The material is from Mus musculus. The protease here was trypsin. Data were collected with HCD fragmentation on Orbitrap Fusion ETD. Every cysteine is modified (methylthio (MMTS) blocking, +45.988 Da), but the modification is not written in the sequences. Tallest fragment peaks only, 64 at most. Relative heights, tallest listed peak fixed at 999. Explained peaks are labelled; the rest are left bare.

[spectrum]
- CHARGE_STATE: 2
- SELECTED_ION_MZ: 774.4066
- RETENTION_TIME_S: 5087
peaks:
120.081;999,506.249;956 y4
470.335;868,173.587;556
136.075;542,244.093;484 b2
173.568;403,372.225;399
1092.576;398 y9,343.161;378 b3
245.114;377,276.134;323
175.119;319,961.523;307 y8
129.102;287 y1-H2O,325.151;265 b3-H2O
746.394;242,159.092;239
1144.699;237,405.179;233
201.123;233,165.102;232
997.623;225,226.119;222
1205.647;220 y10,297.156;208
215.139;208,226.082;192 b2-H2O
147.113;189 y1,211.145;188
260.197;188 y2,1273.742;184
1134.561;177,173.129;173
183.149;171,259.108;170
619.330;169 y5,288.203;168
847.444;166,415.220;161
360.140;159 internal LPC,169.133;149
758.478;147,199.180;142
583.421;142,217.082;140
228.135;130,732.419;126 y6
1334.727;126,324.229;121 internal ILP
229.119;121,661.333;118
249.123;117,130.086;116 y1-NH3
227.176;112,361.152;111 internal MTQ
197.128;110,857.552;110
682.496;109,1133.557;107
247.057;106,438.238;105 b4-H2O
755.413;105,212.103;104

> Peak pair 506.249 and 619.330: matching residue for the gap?
Measured gap 113.081 versus residue mass 113.084: a match to leucine or isoleucine (L/I).

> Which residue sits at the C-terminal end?
K, lysine.

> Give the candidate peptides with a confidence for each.
- ENVIMTQILPCIK (very high)

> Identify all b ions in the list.
b2 and b3.

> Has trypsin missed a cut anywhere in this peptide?
No.